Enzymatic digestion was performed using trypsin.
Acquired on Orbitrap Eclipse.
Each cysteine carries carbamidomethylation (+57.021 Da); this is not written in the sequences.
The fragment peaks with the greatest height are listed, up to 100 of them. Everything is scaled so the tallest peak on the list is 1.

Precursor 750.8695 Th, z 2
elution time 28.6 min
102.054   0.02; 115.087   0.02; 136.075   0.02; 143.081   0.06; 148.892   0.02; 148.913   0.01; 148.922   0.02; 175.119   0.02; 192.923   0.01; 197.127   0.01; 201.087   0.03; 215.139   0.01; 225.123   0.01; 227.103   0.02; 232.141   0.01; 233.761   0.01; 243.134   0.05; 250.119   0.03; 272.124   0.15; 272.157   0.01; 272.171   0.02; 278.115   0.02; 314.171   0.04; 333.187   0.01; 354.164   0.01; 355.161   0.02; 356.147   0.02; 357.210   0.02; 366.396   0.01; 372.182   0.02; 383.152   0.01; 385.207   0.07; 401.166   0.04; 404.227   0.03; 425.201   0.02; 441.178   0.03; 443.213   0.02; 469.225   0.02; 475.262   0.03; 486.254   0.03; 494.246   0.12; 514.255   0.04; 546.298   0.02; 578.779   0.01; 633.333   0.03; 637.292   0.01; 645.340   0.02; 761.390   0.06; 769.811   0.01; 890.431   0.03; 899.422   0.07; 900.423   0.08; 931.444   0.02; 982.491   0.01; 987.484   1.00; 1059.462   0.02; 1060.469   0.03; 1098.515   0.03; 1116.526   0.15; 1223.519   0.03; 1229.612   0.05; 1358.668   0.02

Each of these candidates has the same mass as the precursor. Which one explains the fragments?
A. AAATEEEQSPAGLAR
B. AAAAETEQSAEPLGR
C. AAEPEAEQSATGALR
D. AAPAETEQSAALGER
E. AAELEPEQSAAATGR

Candidate E: AAELEPEQSAAATGR.

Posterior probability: 99%
Peak assignments:
102.054,immonium E
115.087,a2
143.081,b2
175.119,y1
201.087,int AE
215.139,int EL-CO
225.123,int EL-H2O
227.103,int EP
232.141,y2
243.134,int EL
272.124,b3
314.171,int AEL
333.187,y3
355.161,int PEQ
356.147,int EPE
357.210,a4
385.207,b4
404.227,y4
443.213,int AELE
475.262,y5
486.254,a5
494.246,y10^2
514.255,b5
546.298,y6
633.333,y7
761.390,y8
890.431,y9
987.484,y10
1098.515,y11-H2O
1116.526,y11
1229.612,y12